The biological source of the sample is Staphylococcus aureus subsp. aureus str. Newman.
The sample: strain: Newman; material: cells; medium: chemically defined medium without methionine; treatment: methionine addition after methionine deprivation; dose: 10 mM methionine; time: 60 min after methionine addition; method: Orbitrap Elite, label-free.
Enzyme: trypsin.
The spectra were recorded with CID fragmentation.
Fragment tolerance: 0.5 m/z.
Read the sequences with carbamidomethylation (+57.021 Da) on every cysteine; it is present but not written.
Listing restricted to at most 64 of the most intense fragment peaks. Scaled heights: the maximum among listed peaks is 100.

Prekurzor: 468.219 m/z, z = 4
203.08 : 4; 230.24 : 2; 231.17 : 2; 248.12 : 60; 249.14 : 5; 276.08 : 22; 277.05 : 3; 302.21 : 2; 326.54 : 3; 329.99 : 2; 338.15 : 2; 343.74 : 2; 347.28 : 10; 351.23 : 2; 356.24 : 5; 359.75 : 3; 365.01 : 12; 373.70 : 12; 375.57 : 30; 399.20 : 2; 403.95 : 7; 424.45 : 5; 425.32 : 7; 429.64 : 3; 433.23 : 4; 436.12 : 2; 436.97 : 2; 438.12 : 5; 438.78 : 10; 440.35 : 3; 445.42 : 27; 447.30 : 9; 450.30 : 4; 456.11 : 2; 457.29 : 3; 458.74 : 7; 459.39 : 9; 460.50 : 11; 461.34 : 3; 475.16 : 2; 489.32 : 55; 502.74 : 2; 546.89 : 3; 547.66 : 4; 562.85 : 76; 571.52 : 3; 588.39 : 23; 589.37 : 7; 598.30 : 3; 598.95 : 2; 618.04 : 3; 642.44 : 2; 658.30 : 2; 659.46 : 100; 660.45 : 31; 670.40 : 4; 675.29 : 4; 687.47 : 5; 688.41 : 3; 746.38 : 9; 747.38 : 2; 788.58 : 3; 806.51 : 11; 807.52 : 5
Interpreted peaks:
m/z 562.85: y10(2+)
m/z 489.32: y9(2+)
m/z 375.57: y10(3+)
m/z 373.70: b7(2+)
m/z 460.50: y8(2+)
m/z 746.38: b7
m/z 447.30: b8(2+)
m/z 675.29: b6
m/z 598.30: y11(2+)
m/z 436.12: y4
m/z 230.24: b2
m/z 747.38: b7 iso1
m/z 658.30: b6-NH3
Top hit: TKTDNDAFGAYLHM(ox)GGR
Chance of being right: 99%
Competing matches: -
Mods: oxidation on M14; Elemental formula: C79H120N24O27S; Monoisotopic mass: 1868.8475 Da; Matched intensity: 32%; Bonds covered: 6 of 16; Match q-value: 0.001; Organism: Staphylococcus aureus; Order not fixed by the main ion series: T1-K2, T3-D6, A10-H13, M14-R17